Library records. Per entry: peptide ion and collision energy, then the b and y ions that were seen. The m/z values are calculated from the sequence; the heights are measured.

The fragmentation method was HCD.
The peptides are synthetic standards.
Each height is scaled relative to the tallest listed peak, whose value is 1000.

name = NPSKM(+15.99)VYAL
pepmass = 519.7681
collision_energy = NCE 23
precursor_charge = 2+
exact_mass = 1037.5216
#ProductMz, Intensity, Annotation
132.1019, 513, y1+
203.1390, 788, y2+
212.1030, 175, b2+
299.1350, 25, b3+
337.1705, 50, b6++
366.2024, 162, y3+
414.2202, 25, y7++
418.7022, 387, b7++
427.2299, 25, b4+
454.2207, 987, b8++
462.7466, 1000, y8++
465.2708, 12, y4+
574.2654, 38, b5+
612.3062, 25, y5+
673.3338, 312, b6+
740.4011, 100, y6+
827.4332, 188, y7+
836.3971, 550, b7+
907.4342, 400, b8+
924.4859, 38, y8+

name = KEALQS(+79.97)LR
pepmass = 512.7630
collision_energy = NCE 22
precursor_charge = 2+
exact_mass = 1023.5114
#ProductMz, Intensity, Annotation
175.1190, 301, y1+
258.1448, 169, b2+
288.2030, 1000, y2+
329.1819, 120, b3+
442.2660, 253, b4+
455.2014, 241, y3+
570.3246, 120, b5+
583.2599, 108, y4+
696.3440, 205, y5+
737.3229, 72, b6+
767.3811, 868, y6+
850.4070, 84, b7+
896.4237, 662, y7+

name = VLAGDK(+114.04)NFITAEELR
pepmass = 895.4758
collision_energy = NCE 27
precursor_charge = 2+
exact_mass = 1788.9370
#ProductMz, Intensity, Annotation
175.1190, 190, y1+
213.1598, 230, b2+
288.2030, 130, y2+
417.2456, 130, y3+
456.2453, 60, b5+
546.2882, 150, y4+
617.3253, 270, y5+
667.8568, 130, y10++
698.3832, 70, b6+
718.3730, 640, y6+
725.3702, 70, y11++
753.8810, 350, y12++
789.3995, 1000, y13++
831.4570, 470, y7+
845.9416, 280, y14++
959.4945, 70, b8+
978.5255, 300, y8+
1072.5786, 110, b9+
1092.5684, 410, y9+
1334.7063, 180, y10+
1506.7546, 190, y12+
1577.7919, 190, y13+

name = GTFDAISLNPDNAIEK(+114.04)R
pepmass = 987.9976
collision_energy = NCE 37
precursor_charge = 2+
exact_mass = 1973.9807
#ProductMz, Intensity, Annotation
159.0764, 80, b2+
175.1190, 130, y1+
306.1448, 30, b3+
417.2568, 310, y2+
421.1718, 100, b4+
492.2089, 120, b5+
528.7753, 30, y8++
546.2994, 120, y3+
605.2930, 20, b6+
659.3835, 80, y4+
692.3250, 30, b7+
730.4206, 110, y5+
844.4636, 600, y6+
959.4905, 100, y7+
1056.5432, 1000, y8+
1170.5862, 490, y9+
1283.6703, 230, y10+
1370.7023, 700, y11+
1483.7864, 140, y12+
1554.8235, 30, y13+